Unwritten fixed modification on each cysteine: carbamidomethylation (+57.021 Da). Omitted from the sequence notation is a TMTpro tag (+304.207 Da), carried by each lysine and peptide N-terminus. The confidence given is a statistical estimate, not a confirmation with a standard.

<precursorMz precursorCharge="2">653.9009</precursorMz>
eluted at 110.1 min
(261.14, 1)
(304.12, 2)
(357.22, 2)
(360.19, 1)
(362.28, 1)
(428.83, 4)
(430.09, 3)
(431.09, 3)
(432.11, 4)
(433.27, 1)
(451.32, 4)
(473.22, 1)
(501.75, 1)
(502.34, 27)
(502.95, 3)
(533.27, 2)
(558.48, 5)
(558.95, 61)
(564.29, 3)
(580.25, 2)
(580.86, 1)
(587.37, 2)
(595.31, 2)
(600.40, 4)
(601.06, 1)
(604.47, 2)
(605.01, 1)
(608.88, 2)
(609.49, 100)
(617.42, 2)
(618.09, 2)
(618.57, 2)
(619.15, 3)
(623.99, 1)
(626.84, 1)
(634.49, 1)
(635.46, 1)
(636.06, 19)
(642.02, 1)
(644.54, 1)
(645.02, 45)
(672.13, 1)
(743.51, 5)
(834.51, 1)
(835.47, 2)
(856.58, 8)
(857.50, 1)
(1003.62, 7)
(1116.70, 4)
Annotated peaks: 451.32 is y(4) | 502.34 is b(6)(2+) | 533.27 is b(2) | 564.29 is y(5) | 645.02 is precursor-H2O(2+) | 743.51 is b(4) | 856.58 is b(5) | 857.50 is b(5) M+1 | 1003.62 is b(6) | 1116.70 is b(7)
Suggested sequence: DIPIIFLTA - high
PTMs: only the fixed ones; Precursor error: +0.3 ppm; Matched intensity: 30%; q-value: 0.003; Termini: one end was not made by the enzyme; Stretches of unproven order: D1-I2, P3-I4, T8-A9

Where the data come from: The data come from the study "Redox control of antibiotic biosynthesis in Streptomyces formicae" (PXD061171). Taxonomy: Streptomyces formicae. Sample details: material: whole-cell biomass; medium: SFM agar; time: 5 days growth. The enzyme used for digestion was trypsin. Run on Orbitrap Eclipse, fragmented with CID. Fragment tolerance: 0.5 m/z.